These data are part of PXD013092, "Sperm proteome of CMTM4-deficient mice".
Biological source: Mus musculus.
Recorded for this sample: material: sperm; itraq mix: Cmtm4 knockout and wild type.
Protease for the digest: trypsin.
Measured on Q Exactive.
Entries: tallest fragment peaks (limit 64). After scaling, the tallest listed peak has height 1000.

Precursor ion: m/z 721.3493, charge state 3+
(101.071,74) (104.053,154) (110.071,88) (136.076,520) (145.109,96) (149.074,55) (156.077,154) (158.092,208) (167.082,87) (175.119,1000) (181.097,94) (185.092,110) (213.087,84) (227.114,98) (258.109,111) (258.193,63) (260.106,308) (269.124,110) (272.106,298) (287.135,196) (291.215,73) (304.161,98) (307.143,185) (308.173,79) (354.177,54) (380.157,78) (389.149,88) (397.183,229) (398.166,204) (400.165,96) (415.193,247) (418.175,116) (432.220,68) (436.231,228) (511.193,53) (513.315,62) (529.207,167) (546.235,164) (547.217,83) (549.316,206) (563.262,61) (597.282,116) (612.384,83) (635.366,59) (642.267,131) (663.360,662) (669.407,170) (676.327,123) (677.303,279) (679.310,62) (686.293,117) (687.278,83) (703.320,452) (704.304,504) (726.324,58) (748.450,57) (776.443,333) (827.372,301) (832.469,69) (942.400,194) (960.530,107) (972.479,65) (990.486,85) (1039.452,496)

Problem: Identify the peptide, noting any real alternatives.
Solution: [iTRAQ4plex]-YQLNLPSYPDTEC[Carbamidomethyl]VYR, confident

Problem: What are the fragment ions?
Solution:
imm Q 101.071
imm Y 136.076
tag ion 145.109
y1-NH3+ 158.092
internal PS-H2O 167.082
y1+ 175.119
internal PS 185.092
internal PD 213.087
internal C[Carbamidomethyl]V 260.106
b1+ 308.173
internal EC[Carbamidomethyl]V 389.149
b2+ 436.231
b3+ 549.316
y4+ 597.282
a4+ 635.366
b4+ 663.360
y5+ 726.324
a5+ 748.450
b5+ 776.443
y6+ 827.372
y7+ 942.400
b7+ 960.530
y8+ 1039.452